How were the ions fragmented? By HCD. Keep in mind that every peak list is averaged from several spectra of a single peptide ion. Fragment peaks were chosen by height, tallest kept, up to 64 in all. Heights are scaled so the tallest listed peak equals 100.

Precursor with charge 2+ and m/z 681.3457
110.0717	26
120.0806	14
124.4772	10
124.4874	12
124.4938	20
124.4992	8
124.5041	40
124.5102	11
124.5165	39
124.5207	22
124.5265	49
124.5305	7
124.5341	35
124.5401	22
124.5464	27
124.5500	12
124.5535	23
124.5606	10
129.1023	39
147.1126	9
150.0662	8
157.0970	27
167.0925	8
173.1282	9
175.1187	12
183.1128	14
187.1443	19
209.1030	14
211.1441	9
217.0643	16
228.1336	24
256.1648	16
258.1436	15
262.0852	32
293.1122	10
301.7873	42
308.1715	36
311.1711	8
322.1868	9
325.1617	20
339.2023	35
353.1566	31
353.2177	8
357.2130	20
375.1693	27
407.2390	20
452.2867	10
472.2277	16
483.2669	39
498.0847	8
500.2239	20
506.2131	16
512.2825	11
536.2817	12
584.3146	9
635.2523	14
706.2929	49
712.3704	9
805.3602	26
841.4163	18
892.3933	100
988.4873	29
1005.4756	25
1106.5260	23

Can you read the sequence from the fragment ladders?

Precursor m/z = 681.3457, charge = 2+, neutral mass = 1360.677 Da.

Stepping through the y ions from the C-terminus, beginning from water plus a proton (19.018):
y1 175.1187: +156.1009 = R
y? 506.2131: +331.0944 = a gap, left open
y? 635.2523: +129.0392 = E
y? 706.2929: +71.0406 = A
y? 805.3602: +99.0673 = V
y? 892.3933: +87.0331 = S
y? 1005.4756: +113.0823 = L/I
y? 1106.5260: +101.0504 = T
Difference between MH+ and the last y ion: 255.16 = a gap (could be R + V, in either order)

b series | from N-terminus | start H+ (1.007):
b? 157.0970: +156.0897 = a gap (could be R, or G + V, in either order)
b? 256.1648: +99.0678 = V
b? 357.2130: +101.0482 = T

Sequence with mass gaps: <156.0897>VTLSVAE<331.0944>R. Mass does not tell L from I, so L stands for either.

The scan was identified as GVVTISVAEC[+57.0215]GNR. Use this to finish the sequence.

GV weighs 156.090, for the gap of 156.0897.
C[+57.0215]GN weighs 331.095, for the gap of 331.0944.
Total: 1360.677 Da calculated, 1360.677 Da from the precursor.

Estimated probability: 0.99
Annotation:
892.3933: y8
706.2929: y6
129.1023: a2
339.2023: b4-H2O
157.0970: b2
805.3602: y7
1005.4756: y9
1106.5260: y10
357.2130: b4
256.1648: b3
506.2131: y4
258.1436: int(SVA)
635.2523: y5
175.1187: y1
452.2867: b5-H2O